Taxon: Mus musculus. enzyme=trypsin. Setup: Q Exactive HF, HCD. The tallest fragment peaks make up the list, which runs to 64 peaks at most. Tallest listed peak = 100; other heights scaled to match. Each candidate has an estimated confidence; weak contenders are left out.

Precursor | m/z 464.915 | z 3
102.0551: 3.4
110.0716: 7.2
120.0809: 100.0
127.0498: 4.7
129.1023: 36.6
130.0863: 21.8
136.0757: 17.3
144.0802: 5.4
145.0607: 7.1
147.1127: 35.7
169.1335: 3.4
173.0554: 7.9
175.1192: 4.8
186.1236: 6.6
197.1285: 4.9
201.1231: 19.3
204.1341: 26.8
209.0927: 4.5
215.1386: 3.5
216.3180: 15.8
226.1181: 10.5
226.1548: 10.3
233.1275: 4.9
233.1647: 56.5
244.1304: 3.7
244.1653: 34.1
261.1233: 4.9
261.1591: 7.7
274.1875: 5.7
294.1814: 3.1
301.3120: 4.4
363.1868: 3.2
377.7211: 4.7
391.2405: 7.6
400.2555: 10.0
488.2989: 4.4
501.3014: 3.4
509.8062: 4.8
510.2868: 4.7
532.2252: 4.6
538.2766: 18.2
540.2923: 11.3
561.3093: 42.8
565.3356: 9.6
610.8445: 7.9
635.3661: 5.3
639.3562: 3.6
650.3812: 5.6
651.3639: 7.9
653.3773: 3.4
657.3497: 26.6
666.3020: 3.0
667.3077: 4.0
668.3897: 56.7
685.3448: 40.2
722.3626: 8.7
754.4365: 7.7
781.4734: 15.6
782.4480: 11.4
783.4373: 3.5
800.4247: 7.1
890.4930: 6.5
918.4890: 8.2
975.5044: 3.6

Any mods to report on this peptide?
The answer is no.

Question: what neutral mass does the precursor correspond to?
In daltons, 1391.723, from (m/z − 1.00728) × 3.

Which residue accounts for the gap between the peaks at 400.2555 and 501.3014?
They sit 101.0459 apart, and that matches threonine (T) (residue mass 101.0477).

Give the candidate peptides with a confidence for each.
{"DGVCVRVYTPVGK": 0.99}

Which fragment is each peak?
129.1023 [y(1)-H2O], 130.0863 [y(1)-NH3], 136.0757 [Y immonium], 145.0607 [a(2)], 147.1127 [y(1)], 173.0554 [b(2)], 186.1236 [y(2)-H2O], 204.1341 [y(2)], 244.1304 [a(3)], 400.2555 [y(4)], 501.3014 [y(5)], 509.8062 [y(9)(2+)], 561.3093 [y(10)(2+)], 610.8445 [y(11)(2+)], 639.3562 [y(12)(2+)]

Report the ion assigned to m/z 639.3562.
m/z 639.3562 is assigned as y(12)(2+), that is, the last 12 residues (GVCVRVYTPVGK), charge 2+.

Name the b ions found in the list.
b2.